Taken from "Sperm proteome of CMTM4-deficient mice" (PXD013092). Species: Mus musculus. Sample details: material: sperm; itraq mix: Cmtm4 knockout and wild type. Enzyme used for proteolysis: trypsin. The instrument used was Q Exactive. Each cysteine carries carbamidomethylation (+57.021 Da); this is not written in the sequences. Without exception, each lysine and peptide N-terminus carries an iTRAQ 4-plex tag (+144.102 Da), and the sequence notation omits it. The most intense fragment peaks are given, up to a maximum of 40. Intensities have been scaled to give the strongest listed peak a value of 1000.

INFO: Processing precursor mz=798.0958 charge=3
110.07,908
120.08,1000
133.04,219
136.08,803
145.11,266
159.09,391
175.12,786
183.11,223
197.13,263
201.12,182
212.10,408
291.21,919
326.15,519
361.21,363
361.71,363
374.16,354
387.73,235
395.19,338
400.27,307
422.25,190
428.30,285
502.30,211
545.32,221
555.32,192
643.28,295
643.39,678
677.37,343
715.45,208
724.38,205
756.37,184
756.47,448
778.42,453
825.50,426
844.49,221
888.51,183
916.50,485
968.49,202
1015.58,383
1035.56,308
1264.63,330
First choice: LGITNLCVIGGDGSLTGANLFR
Conf.: 90%
Close rivals: nothing close
Mods: only the fixed ones; Elemental formula: C101[13C]3H174N29[15N]O32S; Error: -1.9 ppm; Share of listed intensity explained: 40%; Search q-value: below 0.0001; From protein: ATP-dependent 6-phosphofructokinase, platelet type (Pfkp, Q9WUA3); Location: 116-137; Order taken from the database: L1-I3, T4-N5, G10-D12, G13-L15, G17-F21
Peak identities: Imm-F = 120.08 | Imm-C(cam) = 133.04 | whole tag = 145.11 | y1 = 175.12 | b3 = 428.30 | b5 = 643.39 | y6 = 677.37 | b6 = 756.47 | y7 = 778.42 | a7 = 888.51 | b7 = 916.50 | b8 = 1015.58 | y10 = 1035.56 | y13 = 1264.63